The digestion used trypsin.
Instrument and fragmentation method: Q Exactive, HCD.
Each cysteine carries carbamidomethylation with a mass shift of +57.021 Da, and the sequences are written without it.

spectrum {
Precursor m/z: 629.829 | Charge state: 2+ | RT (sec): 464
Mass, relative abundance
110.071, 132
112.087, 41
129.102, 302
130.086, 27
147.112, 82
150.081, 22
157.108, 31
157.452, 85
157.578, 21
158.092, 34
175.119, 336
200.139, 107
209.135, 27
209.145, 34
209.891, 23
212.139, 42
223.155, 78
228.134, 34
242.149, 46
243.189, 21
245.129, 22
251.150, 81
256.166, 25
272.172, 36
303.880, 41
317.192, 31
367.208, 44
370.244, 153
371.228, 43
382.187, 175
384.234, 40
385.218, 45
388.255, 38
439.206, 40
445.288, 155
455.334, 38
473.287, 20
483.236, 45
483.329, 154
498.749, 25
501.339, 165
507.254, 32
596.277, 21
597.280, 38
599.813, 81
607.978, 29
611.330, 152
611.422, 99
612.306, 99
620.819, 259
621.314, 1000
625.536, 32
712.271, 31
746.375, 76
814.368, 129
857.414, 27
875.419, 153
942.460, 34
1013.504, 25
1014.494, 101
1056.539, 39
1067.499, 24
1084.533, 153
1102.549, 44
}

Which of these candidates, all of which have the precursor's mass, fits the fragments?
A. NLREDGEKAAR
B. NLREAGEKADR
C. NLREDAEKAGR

Option: A; peptide: NLREDGEKAAR. Matched b and y ions: 12 for A, 6 for B and 6 for C.

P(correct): 0.99
Labelled peaks: [(112.087, "Imm-R-NH3"), (157.108, "y1-H2O"), (158.092, "y1-NH3"), (175.119, "y1"), (200.139, "a2"), (228.134, "b2"), (317.192, "y3"), (367.208, "b3-NH3"), (384.234, "b3"), (445.288, "y4"), (507.254, "b9++"), (620.819, "precursor-H2O++"), (621.314, "precursor-NH3++"), (746.375, "y7"), (814.368, "b7"), (857.414, "y8-H2O"), (875.419, "y8"), (942.460, "b8"), (1013.504, "b9"), (1014.494, "y9-NH3"), (1056.539, "a10"), (1067.499, "b10-NH3"), (1084.533, "b10")]